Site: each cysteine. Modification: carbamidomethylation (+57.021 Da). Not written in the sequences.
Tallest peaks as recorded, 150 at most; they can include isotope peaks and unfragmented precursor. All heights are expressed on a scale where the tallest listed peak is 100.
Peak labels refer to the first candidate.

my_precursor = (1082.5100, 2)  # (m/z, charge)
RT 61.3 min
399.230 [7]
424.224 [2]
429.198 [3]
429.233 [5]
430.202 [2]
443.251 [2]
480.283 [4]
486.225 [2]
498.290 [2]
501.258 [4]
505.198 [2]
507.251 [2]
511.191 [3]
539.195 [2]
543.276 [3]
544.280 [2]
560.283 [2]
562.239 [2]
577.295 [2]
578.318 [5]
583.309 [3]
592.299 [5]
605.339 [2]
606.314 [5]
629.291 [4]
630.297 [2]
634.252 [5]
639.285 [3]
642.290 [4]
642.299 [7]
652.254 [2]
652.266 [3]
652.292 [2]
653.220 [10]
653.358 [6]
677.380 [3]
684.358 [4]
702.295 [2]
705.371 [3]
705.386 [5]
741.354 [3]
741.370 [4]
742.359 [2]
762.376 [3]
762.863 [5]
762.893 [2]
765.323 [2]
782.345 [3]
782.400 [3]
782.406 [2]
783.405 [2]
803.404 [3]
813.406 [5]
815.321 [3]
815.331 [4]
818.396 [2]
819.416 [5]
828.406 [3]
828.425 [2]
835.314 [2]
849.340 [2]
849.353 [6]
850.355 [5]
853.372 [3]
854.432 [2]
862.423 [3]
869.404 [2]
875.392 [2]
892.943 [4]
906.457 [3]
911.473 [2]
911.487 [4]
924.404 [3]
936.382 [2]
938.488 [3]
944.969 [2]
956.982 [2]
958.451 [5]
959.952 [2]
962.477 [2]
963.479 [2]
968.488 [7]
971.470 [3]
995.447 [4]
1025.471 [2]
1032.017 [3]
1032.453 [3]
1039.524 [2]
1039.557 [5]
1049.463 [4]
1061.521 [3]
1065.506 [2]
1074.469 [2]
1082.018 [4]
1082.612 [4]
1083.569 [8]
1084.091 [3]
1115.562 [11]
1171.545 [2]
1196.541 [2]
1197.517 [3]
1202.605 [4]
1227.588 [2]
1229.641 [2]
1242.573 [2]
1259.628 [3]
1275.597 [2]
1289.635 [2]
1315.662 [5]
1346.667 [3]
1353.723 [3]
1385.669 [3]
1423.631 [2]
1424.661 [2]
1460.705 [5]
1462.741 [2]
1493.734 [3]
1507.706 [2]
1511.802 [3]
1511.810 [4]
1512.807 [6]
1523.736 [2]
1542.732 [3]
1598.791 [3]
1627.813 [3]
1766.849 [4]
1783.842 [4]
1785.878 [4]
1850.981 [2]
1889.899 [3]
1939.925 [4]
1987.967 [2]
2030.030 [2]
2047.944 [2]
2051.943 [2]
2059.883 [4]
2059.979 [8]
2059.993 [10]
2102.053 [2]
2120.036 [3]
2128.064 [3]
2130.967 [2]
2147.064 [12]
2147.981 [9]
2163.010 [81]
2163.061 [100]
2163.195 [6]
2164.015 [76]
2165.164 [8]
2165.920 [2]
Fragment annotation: 424.22 y(3) +NYK, 642.29 y(5) +AM(ox), 741.35 y(6) +V, 854.43 y(7) +I, 911.47 y(8) +G, 968.49 y(9) +G, 1115.56 y(10) +F, 1315.66 y(12) +SI, 1511.80 y(14) +PV, 958.45 y(17)++ +ECD, 653.22 b(5), 849.35 b(7) +PV, 936.38 b(8) +S, 1049.46 b(9) +I, 1196.54 b(10) +F, 606.31 y(11)-NH3++, 2164.02 p, 742.36 y(6) iso1, 850.36 b(7) iso1, 1512.81 y(14) iso1
Rank 1: TFECDPVSIFGGIVAM(ox)NYK
Confidence in the match: probable
Next best: nothing close
Modifications: oxidation on M16
Calculated monoisotopic mass: 2163.0017 Da
Precursor mass error: +1.7 ppm
Share of listed intensity explained: 22%
Backbone bonds with an ion: 11 of 18
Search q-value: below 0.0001
Source protein: Bifunctional purine biosynthesis protein PurH (purH, A0A3M7LAK7)
Location: 290-308
Protein's organism: Chryseobacterium nematophagum
Neutral mass: 2163.005 Da
Apparently also in the isolation window: IYTDLVNSGYTGVQATYTAK [z=2] - 583.31 y(5), 705.39 b(6), 782.41 y(7), 906.46 b(8), 963.48 b(9), 1202.61 y(11), 1227.59 b(11), 1259.63 y(12), 1346.67 y(13), 1460.71 y(14)

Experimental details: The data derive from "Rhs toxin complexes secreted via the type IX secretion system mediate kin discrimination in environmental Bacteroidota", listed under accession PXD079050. Sample source (organism): Chryseobacterium nematophagum. Experimental condition: material: culture supernatant (secreted proteins); time: overnight culture; extract: TCA precipitation. The peptides result from digestion with trypsin. Instrument = timsTOF HT.